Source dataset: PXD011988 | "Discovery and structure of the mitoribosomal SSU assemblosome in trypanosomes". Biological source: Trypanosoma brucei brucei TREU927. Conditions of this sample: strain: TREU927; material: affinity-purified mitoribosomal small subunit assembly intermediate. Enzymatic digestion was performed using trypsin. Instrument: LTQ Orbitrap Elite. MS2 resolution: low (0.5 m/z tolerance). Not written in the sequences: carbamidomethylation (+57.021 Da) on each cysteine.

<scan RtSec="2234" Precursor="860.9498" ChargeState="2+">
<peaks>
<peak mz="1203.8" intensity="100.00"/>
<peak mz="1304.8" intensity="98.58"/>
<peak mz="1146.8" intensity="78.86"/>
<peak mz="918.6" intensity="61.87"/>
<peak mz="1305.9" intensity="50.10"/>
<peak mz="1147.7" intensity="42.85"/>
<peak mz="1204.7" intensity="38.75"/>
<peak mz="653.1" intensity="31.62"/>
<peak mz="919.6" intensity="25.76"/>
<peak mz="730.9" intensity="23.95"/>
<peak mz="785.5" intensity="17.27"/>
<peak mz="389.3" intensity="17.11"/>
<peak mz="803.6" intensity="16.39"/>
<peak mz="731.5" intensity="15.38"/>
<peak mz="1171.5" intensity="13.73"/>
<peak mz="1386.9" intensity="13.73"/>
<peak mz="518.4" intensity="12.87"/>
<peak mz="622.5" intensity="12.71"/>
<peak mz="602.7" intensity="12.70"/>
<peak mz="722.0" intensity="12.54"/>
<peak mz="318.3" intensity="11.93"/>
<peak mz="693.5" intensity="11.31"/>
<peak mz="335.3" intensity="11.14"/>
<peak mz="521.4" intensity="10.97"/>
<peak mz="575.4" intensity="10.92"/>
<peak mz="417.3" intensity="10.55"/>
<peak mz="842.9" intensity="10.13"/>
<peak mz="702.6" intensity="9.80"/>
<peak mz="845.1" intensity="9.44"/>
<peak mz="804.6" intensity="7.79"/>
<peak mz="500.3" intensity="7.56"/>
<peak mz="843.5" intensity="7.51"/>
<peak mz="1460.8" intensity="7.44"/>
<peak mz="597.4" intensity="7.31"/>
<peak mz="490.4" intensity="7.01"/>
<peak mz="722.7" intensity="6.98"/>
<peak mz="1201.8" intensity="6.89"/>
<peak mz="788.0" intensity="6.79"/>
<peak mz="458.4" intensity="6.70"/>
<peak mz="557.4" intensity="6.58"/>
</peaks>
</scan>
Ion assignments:
y3 335.3
y5 521.4
y6 622.5
y7 693.5
y9 918.6
y11 1146.8
y12 1203.8
y12 2+ 602.7
y13 1304.8
y13 2+ 653.1
y14 2+ 702.6
y15 1460.8
y15 2+ 730.9
b3 318.3
b5 518.4
b6 575.4
b8 803.6
b14 1386.9
y15-H2O 2+ 722.0
b5-H2O 500.3
b6-H2O 557.4
b8-H2O 785.5
a4 389.3
a5 490.4
b4 or y4-NH3 417.3
b8 iso1 804.6
y9 iso1 919.6
y11 iso1 1147.7
y12 iso1 1204.7
y13 iso1 1305.9
Peptide: FIGVTGPMPQATSVSTK
Match confidence: 99%
PTMs: none; Chemical formula: C76H125N19O24S; Theoretical neutral mass: 1719.8866 Da; Mass error: -0.9 ppm; Backbone bonds with an ion: 10 of 16; From protein: Uncharacterized protein (Tb07.21H15.390, Q57XS1); Residues: 107-123; Stretches of unproven order: F1-I2, P7-M8, P9-Q10, S13-V14, S15-K17